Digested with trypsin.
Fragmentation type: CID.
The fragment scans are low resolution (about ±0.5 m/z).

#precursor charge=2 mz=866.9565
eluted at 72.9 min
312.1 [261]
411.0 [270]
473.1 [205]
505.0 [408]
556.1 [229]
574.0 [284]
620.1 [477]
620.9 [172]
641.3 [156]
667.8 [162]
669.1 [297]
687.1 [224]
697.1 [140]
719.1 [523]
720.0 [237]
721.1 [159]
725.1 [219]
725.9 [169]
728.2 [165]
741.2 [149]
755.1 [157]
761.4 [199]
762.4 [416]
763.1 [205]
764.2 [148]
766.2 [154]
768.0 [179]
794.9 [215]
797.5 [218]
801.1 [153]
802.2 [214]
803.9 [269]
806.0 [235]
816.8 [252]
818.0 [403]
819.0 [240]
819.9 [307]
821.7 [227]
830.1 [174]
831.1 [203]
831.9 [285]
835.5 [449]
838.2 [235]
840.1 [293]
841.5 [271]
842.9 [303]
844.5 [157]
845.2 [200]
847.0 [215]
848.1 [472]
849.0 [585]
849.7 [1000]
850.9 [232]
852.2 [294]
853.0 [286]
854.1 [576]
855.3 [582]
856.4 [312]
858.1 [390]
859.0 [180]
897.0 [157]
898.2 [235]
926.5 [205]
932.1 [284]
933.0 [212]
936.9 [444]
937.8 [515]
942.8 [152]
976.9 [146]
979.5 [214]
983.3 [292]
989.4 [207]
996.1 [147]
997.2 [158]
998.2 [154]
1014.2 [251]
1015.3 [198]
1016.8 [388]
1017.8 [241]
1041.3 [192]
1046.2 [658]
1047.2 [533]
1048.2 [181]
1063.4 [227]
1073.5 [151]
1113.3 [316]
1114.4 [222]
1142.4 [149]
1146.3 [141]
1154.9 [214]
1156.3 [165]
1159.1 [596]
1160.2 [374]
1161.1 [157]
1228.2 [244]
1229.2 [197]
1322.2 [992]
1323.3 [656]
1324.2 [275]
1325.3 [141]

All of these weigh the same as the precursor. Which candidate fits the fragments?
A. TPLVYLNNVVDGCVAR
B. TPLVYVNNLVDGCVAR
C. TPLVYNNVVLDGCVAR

A fits best. Matched fragment ions of the b and y series: 18 for A, 13 for B and 12 for C.

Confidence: very strong, 99%
Annotated peaks: {"y12": 1322.2, "y10": 1046.2, "y12 iso1": 1323.3, "y11": 1159.1, "y10 iso1": 1047.2, "y7": 719.1, "y6": 620.1, "y5": 505.0, "y8": 818.0, "parent-H2O++": 858.1, "y11 iso1": 1160.2, "b10": 1113.3, "b6-H2O": 669.1, "b5": 574.0, "y9": 932.1, "b4": 411.0, "b3": 312.1, "b9": 1014.2, "y8 iso1": 819.0, "y7 iso1": 720.0, "b8-NH3": 898.2, "b5-H2O": 556.1, "b6": 687.1, "b10 iso1": 1114.4, "y9 iso1": 933.0, "b9 iso1": 1015.3, "y6 iso1": 620.9, "b9-NH3": 997.2, "b7": 801.1}